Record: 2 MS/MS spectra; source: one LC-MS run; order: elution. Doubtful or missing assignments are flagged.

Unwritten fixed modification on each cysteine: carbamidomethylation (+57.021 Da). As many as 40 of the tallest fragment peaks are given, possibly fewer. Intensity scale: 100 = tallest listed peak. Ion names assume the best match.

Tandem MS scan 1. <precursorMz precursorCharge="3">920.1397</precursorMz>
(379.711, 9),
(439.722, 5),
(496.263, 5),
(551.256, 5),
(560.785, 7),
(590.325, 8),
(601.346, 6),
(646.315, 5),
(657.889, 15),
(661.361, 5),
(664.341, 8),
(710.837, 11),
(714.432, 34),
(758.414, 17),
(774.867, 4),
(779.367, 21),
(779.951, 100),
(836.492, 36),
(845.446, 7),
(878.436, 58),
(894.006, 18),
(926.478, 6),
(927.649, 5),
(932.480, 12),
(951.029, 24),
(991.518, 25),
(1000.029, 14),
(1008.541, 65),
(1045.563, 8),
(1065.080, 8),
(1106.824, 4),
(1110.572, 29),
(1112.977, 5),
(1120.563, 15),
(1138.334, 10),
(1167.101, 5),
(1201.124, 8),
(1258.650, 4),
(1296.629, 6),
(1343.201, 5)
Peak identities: y17(2+) 1000.029, y21(2+) 1201.124, b19(2+) 1065.080, y17-17(2+) 991.518, b13-18(2+) 661.361
Putative IDs: {"PMKGMLTGPVTILNWSFVRNDQPR at M+1": "35%"}
Neutral mass: 2757.397 Da (M+1 peak)

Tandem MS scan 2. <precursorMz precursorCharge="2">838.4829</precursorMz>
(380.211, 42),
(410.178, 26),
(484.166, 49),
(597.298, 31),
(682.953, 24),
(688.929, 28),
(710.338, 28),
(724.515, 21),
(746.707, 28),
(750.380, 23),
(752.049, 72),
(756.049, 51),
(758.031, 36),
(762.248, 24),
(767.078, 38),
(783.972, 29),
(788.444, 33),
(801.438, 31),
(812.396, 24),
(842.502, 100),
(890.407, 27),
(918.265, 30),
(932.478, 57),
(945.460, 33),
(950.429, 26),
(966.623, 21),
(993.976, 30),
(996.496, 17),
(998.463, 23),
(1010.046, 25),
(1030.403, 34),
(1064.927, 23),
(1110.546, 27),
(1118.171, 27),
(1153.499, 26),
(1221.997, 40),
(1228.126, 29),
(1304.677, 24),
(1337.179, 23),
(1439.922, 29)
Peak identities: y6 724.515, y8 +EI 966.623, b4 484.166, b6 +LL 710.338
Putative IDs: {"(pyro)-QDEQLLEIIPLILR": "60%"}
Neutral mass: 1674.951 Da

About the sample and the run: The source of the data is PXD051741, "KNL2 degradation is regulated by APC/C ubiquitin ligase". Sample origin: Arabidopsis thaliana. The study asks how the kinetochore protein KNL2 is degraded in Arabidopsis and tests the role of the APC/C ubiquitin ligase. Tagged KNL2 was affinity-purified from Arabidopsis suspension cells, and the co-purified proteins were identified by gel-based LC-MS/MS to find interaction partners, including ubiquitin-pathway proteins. Recorded for this sample: extract: IgG bead affinity purification, in-gel tryptic digest. Proteolytic enzyme: trypsin. The mass spectrometer was maXis.